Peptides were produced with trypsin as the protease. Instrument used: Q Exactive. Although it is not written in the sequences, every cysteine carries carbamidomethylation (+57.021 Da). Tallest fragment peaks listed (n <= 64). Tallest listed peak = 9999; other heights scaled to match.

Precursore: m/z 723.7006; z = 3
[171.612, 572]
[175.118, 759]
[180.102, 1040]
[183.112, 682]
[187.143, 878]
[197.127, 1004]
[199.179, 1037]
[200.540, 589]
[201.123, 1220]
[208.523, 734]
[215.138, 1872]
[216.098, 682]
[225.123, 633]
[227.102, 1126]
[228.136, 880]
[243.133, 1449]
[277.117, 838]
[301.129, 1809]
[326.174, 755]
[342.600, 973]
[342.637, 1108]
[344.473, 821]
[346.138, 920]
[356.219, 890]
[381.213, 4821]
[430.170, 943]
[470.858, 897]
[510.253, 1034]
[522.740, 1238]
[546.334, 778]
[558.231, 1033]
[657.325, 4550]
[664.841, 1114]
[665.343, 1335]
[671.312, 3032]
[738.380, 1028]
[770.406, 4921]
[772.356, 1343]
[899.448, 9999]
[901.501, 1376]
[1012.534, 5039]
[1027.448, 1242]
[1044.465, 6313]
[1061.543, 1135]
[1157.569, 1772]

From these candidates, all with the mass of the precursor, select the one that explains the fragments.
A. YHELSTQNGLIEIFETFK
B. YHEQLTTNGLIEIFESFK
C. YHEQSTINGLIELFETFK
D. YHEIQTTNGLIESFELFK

Option B. The b and y ion matches total 3 for A, 14 for B, 3 for C and 10 for D.

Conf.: 0.99
Assignments:
- y3, 381.213
- y4, 510.253
- y5, 657.325
- y6, 770.406
- y7, 899.448
- y8, 1012.534
- b2, 301.129
- b3, 430.170
- b4, 558.231
- b5, 671.312
- b6, 772.356
- b9, 1044.465
- b9++, 522.740
- b10, 1157.569
- b9-NH3, 1027.448
- LT-CO internal, 187.143
- LT-H2O internal, 197.127
- LT internal, 215.138
- TN internal, 216.098
- IE-H2O internal, 225.123
- IE internal, 243.133
- FE internal, 277.117
- LIE internal, 356.219